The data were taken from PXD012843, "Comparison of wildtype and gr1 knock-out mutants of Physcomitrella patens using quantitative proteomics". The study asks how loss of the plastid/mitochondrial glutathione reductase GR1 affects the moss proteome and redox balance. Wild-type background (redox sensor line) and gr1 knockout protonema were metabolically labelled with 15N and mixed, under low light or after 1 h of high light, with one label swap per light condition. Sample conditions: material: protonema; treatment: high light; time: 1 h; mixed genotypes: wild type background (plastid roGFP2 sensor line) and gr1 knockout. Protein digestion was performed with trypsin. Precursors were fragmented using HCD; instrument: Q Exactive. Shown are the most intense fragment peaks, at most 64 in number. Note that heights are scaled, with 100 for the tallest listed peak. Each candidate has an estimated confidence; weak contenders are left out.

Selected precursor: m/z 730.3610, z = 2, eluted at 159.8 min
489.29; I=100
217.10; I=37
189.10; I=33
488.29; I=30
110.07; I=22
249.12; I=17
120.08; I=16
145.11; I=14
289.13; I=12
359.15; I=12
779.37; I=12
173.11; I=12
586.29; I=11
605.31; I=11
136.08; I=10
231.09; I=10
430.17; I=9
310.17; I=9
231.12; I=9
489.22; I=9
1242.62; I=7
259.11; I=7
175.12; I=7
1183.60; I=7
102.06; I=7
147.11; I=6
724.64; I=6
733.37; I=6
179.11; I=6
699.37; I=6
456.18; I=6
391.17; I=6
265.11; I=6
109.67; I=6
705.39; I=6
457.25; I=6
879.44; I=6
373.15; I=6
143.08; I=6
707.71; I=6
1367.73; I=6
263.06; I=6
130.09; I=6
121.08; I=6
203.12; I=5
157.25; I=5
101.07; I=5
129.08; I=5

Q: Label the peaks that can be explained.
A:
mz,ion
147.11,y1 +K
310.17,y2 +Y
457.25,y3 +F
586.29,y4 +E
699.37,y5 +I
1183.60,y10
391.17,b3 +EFN
130.09,y1-NH3
259.11,b2-H2O
373.15,b3-H2O
430.17,b4-H2O
102.06,a1
249.12,a2
120.08,Imm-F
136.08,Imm-Y

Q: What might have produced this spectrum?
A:
#1 EFNGAELIEFYK, probability 0.99

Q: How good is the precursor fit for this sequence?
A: From the calculated m/z, 730.3588, an error of +3.0 ppm follows.